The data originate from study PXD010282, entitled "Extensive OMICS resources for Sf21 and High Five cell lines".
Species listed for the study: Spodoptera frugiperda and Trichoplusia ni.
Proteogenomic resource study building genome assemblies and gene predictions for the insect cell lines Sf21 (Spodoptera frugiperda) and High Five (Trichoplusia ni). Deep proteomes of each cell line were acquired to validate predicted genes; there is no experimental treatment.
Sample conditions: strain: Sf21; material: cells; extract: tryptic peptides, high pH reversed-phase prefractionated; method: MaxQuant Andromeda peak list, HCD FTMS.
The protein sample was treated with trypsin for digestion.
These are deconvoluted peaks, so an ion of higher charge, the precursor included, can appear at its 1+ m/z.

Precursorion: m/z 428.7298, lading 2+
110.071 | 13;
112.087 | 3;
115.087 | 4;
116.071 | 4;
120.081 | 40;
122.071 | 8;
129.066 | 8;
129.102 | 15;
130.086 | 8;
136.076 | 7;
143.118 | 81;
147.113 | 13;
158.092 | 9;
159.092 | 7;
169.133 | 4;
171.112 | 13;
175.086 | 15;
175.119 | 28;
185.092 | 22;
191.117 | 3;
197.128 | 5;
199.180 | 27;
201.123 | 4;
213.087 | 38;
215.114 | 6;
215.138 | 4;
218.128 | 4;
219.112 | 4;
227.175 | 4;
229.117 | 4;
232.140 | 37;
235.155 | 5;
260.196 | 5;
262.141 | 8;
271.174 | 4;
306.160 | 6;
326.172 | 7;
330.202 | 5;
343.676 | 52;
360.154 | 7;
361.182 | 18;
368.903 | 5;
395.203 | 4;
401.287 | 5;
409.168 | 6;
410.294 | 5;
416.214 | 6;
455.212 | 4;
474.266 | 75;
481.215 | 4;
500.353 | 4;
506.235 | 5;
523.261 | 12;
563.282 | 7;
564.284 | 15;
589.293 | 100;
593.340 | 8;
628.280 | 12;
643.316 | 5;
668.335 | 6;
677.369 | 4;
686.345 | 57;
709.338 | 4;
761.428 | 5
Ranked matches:
* GLPDLEGR | high
Calculated monoisotopic mass: 855.4450 Da; Precursor error: +0.0 ppm; Precursor neutral mass: 855.445 Da
Fragment assignments: 175.12 is y1; 232.14 is y2; 361.18 is y3; 474.27 is y4; 589.29 is y5; 686.35 is y6; 343.68 is y6++; 171.11 is b2; 158.09 is y1-NH3; 215.11 is y2-NH3; 668.34 is y6-H2O; 143.12 is a2; 185.09 is internal PD-CO; 201.12 is internal DL-CO; 213.09 is internal PD; 229.12 is internal DL; 326.17 is internal LPD; 455.21 is internal PDLE; 112.09 is immonium R-NH3